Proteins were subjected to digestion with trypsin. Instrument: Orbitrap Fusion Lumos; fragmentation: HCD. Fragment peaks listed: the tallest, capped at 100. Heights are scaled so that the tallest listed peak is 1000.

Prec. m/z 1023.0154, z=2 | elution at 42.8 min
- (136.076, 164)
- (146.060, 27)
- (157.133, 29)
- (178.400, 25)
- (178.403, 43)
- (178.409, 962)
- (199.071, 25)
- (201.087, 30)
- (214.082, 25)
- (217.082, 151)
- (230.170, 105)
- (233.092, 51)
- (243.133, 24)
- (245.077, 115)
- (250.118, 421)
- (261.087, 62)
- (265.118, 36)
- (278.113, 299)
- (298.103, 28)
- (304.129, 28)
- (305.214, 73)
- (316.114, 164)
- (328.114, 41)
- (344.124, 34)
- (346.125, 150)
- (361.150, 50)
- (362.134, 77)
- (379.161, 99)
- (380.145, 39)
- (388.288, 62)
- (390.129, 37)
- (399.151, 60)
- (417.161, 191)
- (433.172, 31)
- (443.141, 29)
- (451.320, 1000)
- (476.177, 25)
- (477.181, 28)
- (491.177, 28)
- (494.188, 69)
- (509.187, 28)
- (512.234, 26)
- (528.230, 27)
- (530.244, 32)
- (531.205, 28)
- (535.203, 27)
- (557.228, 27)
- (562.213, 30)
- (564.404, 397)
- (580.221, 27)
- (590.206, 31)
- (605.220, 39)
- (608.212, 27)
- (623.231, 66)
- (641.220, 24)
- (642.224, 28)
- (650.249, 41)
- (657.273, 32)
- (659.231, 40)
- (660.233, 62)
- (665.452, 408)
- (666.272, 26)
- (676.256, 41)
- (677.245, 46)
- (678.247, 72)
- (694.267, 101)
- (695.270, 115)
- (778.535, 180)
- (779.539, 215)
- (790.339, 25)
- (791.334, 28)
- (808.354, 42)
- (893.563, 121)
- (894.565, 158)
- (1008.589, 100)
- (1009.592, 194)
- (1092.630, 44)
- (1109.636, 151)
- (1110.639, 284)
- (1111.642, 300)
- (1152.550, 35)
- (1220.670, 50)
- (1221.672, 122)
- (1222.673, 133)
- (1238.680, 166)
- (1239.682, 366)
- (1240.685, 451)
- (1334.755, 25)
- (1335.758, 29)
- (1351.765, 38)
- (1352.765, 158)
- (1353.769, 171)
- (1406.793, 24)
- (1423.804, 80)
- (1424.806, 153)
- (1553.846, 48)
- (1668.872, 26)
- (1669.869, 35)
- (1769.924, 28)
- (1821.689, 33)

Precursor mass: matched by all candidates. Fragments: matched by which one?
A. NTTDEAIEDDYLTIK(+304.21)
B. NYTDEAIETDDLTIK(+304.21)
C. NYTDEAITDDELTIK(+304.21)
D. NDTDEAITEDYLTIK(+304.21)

Option B. b and y ion matches: 4 for A, 14 for B, 11 for C and 4 for D.

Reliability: 99%
Peak annotations:
  136.076 imm(Y)
  199.071 internal-TD-H2O
  201.087 internal-EA
  217.082 internal-TD
  243.133 internal-IE
  245.077 internal-DE
  250.118 a2
  261.087 b2-NH3
  265.118 internal-YT
  278.113 b2
  298.103 internal-DEA-H2O
  305.214 cleaved tag
  316.114 internal-DEA
  328.114 internal-TDE-H2O
  346.125 internal-TDE
  361.150 b3-H2O
  362.134 b3-NH3
  379.161 b3
  380.145 internal-YTD
  417.161 internal-TDEA
  451.320 y1
  476.177 b4-H2O
  494.188 b4
  509.187 internal-YTDE
  564.404 y2
  605.220 b5-H2O
  623.231 b5
  665.452 y3
  666.272 a6
  676.256 b6-H2O
  677.245 b6-NH3
  694.267 b6
  778.535 y4
  893.563 y5
  1008.589 y6
  1109.636 y7
  1220.670 y8-H2O
  1238.680 y8
  1351.765 y9